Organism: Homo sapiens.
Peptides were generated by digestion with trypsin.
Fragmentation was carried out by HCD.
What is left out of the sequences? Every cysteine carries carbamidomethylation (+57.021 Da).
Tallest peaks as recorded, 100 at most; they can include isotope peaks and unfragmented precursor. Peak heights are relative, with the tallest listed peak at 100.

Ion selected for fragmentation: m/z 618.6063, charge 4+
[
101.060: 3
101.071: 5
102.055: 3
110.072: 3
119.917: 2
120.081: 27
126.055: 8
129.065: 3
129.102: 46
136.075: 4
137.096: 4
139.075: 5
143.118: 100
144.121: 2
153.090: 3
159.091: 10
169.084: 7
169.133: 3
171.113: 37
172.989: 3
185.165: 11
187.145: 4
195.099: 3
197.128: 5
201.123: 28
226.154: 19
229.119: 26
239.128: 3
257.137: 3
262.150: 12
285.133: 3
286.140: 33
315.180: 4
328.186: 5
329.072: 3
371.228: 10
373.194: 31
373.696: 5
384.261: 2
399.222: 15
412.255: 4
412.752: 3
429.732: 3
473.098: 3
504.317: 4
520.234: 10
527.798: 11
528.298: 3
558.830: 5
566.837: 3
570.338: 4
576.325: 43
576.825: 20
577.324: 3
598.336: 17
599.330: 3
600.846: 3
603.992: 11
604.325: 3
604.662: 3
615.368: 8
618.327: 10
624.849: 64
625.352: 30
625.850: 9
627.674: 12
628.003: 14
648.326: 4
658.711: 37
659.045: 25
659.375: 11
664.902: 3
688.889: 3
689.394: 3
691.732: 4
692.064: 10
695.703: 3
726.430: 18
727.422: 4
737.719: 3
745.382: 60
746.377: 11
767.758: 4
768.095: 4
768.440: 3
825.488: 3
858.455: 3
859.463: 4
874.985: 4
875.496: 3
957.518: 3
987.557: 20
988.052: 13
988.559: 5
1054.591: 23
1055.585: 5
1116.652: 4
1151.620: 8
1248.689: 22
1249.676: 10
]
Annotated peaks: 262.150 -> y2 +SR | 520.234 -> y4 +EE | 648.326 -> y5 +K | 745.382 -> y6 +P | 373.194 -> y6²⁺ | 858.455 -> y7 +I | 429.732 -> y7²⁺ | 957.518 -> y8 +V | 1054.591 -> y9 +P | 527.798 -> y9²⁺ | 1151.620 -> y10 +P | 576.325 -> y10²⁺ | 1248.689 -> y11 +P | 624.849 -> y11²⁺ | 688.889 -> y12²⁺ +K | 874.985 -> y15²⁺ +SVW | 987.557 -> y17²⁺ +PK | 658.711 -> y17³⁺ | 691.732 -> y18³⁺ +V | 767.758 -> y20³⁺ +DI | 600.846 -> y21⁴⁺ +V | 171.113 -> b2 +AV | 286.140 -> b3 +D | 399.222 -> b4 +I | 143.118 -> a2 | 371.228 -> a4 | 169.133 -> internal VP-CO | 197.128 -> internal VP | 201.123 -> internal DI-CO | 226.154 -> internal PK | 229.119 -> internal DI | 315.180 -> internal WK | 328.186 -> internal VDI | 412.255 -> internal VPKS | 504.317 -> internal PPPVI | 598.336 -> internal PKSVW | 726.430 -> internal PKSVWK | 102.055 -> E immonium | 159.091 -> W immonium | 144.121 -> a2 13C | 373.696 -> y6²⁺ 13C | 528.298 -> y9²⁺ 13C | 576.825 -> y10²⁺ 13C | 577.324 -> y10²⁺ 13C2 | 625.352 -> y11²⁺ 13C | 625.850 -> y11²⁺ 13C2 | 659.045 -> y17³⁺ 13C | 659.375 -> y17³⁺ 13C2 | 689.394 -> y12²⁺ 13C | 692.064 -> y18³⁺ 13C | 768.095 -> y20³⁺ 13C | 988.052 -> y17²⁺ 13C | 988.559 -> y17²⁺ 13C2
Sequence: AVDIVPKSVWKPPPVIPKEESR
Probability correct: 99%
Alternative assignments: none found
PTMs: none; Monoisotopic mass: 2470.3948 Da; Bond coverage: 16 of 21; From protein: Radial spoke head protein 6 homolog A (RSPH6A, Q9H0K4); Protein positions: 399-420; Taxon: Homo sapiens; Neutral mass: 2470.396 Da